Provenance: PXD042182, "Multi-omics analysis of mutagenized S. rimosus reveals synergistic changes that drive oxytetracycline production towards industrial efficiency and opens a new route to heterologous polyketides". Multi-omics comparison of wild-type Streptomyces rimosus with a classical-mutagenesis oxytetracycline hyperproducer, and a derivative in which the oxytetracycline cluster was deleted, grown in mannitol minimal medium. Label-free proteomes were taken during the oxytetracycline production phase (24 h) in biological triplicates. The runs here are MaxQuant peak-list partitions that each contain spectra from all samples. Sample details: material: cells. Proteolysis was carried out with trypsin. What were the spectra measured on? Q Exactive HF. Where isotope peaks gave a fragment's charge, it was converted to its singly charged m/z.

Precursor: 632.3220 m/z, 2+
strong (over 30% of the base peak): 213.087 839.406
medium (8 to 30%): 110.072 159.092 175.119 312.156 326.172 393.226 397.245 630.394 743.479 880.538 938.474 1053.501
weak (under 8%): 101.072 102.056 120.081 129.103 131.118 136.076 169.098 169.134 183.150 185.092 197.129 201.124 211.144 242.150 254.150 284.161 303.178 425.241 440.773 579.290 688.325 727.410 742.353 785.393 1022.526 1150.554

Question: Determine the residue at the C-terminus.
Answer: That is arginine (R).

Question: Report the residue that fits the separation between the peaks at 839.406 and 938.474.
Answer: The two peaks differ by 99.068; this matches valine (V), residue mass 99.068.

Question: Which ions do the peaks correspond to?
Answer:
y1 +R 175.119
y3 +FA 393.226
y5 +AD 579.290
y6 +Y 742.353
y7 +P 839.406
y8 +V 938.474
y9 +D 1053.501
y10 +P 1150.554
b2 +IP 211.144
b3 +D 326.172
b4 +V 425.241
a2 183.150
a4 397.245
internal-VP-CO 169.134
internal-PD-CO 185.092
internal-VP 197.129
internal-PD 213.087
internal-PDV 312.156
imm F 120.081
imm Y 136.076

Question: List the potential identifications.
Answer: IPDVPYADFAR (high)

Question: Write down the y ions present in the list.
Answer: y1, y3, y5, y6, y7, y8, y9 and y10.